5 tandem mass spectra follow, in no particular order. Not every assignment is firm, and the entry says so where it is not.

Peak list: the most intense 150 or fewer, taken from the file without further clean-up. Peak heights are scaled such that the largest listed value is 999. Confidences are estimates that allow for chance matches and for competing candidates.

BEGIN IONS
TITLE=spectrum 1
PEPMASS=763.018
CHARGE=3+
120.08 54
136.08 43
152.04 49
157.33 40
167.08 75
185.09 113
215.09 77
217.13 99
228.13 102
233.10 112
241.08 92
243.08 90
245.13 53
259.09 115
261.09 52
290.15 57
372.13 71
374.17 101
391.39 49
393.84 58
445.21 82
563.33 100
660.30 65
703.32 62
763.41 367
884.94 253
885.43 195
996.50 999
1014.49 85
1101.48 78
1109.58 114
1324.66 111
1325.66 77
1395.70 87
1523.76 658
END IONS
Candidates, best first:
1. EMEEPFEASQIGSSAMPYKR (highly likely)
Ion assignments:
y4	563.33
y9	996.50
y10	1109.58
y12	1324.66
y13	1395.70
y16(2+)	884.94
b2	261.09
b2-H2O	243.08
b3-H2O	372.13
a2	233.10
int EE-H2O	241.08
int EE	259.09
int EPF	374.17
int PFEA	445.21
int PFEASQ	660.30
imm. F	120.08
imm. Y	136.08

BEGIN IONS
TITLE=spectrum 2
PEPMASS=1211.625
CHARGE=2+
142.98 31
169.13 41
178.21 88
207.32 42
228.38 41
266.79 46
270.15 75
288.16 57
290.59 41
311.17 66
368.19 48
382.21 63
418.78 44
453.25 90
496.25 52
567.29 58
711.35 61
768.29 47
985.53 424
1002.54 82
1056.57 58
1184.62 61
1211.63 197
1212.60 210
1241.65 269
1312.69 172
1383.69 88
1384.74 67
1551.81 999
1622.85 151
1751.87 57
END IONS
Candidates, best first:
1. LSSMPVGGAAPAAAGGAAPAAAAAEEKK (highly likely)
Ion assignments:
y10	985.53
y11	1056.57
y13	1184.62
y14	1241.65
y15	1312.69
y18	1551.81
y19	1622.85
b3	288.16
b3-H2O	270.15
b8-H2O	711.35
p(2+)	1211.63
int PVGG	311.17
int PAAAG	368.19
int PVGGA	382.21
int PVGGAA	453.25

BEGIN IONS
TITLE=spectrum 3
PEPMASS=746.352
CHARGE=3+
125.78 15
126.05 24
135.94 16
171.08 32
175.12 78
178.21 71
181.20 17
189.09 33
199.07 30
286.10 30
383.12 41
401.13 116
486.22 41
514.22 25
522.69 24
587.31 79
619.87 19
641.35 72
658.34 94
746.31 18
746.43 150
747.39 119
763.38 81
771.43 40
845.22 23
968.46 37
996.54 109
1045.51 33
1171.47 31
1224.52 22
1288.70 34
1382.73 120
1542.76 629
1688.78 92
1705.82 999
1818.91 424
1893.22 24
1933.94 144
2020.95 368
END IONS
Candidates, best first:
1. ESSDLYC[+57.0215]TREPQLAFHQR (about even)
2. ESSDIYC[+57.0215]TREPQLAFHQR (about even)
Ion assignments (best match):
y1	175.12
y4	587.31
y5	658.34
y6	771.43
y8	996.54
y10(2+)	641.35
y11	1382.73
y12	1542.76
y13	1705.82
y14	1818.91
y15	1933.94
y16	2020.95
y12-NH3(2+)	763.38
y13-NH3	1688.78
y17-H2O(2+)	1045.51
b2-H2O	199.07
b3-H2O	286.10
b4-H2O	401.13
b5-H2O	514.22
a2	189.09

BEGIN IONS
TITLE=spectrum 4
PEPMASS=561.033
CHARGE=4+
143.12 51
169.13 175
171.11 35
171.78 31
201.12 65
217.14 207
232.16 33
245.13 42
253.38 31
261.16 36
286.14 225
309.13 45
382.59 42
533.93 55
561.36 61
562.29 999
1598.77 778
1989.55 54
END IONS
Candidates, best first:
1. IMGLDLPDGGHLTHGFFTANK (about even)
Ion assignments:
y2	261.16
y15	1598.77
b2	245.13
a2	217.14
int GL-CO	143.12
int GL	171.11
int GLD	286.14

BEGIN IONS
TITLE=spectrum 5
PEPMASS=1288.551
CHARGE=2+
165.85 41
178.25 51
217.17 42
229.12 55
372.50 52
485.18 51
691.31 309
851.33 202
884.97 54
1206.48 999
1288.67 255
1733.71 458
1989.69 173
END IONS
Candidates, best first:
1. VEIC[+57.0215]NLNPDSLDPEEC[+57.0215]PEGC[+57.0215]TK (about even)
Ion assignments:
y6	691.31
y7	851.33
y10	1206.48
y15	1733.71
b2	229.12

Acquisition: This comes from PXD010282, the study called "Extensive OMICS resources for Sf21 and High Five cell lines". The study covers Spodoptera frugiperda and Trichoplusia ni. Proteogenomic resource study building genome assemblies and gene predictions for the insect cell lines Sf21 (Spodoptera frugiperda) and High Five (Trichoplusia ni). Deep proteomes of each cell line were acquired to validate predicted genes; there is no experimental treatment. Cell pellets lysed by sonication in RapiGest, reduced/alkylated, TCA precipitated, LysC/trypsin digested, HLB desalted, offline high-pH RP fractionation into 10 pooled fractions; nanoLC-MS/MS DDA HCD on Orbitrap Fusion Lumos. enzyme=trypsin. Where isotope peaks gave a fragment's charge, it was converted to its singly charged m/z.